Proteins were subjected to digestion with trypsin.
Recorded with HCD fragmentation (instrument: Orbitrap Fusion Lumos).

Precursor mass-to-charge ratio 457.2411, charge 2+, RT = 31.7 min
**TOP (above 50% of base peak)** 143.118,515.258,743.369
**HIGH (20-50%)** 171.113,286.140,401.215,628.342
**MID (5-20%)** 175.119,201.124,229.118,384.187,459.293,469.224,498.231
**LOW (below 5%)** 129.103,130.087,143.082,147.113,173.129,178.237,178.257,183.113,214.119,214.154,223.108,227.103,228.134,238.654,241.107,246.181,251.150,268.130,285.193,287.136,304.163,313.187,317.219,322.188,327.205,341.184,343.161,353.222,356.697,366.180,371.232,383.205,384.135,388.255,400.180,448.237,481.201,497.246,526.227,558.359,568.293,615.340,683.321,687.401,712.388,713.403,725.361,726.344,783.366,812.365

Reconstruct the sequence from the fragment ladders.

In neutral form, the 2+ precursor at m/z 457.2411 has a mass of 912.468 Da.

Stepping through the y ions from the C-terminus, beginning from water plus a proton (19.018):
y1 175.119: +156.101 = R
y2 304.163: +129.044 = E
y3 401.215: +97.052 = P
y4 515.258: +114.043 = N
y5 628.342: +113.084 = L/I
y6 743.369: +115.027 = D
Interval from the last y ion to the full peptide (MH+): 170.11 = a gap that fits A + V, or G + L/I (order open)

Reading from the N-terminal end, the b series starts at a proton (1.007):
b2 171.113: +170.106 = a gap that fits A + V, or G + L/I (order open)
b3 286.140: +115.027 = D

The steps fix [170.106 Da]DLNPER, where a mass stands for residues that they leave open. Each L may be isoleucine.

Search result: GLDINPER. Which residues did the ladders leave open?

GL accounts for the 170.106 gap (calc. 170.106).
Calculated mass 912.466 Da; observed 912.468 Da.

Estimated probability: 99%
Interpreted peaks:
175.119	y1
304.163	y2
401.215	y3
515.258	y4
628.342	y5
743.369	y6
171.113	b2
286.140	b3
287.136	y2-NH3
383.205	y3-H2O
384.187	y3-NH3
497.246	y4-H2O
498.231	y4-NH3
725.361	y6-H2O
726.344	y6-NH3
268.130	b3-H2O
143.118	a2
448.237	prec-H2O++
201.124	internal-LD-CO
227.103	internal-PE
228.134	internal-IN
229.118	internal-LD
343.161	internal-DIN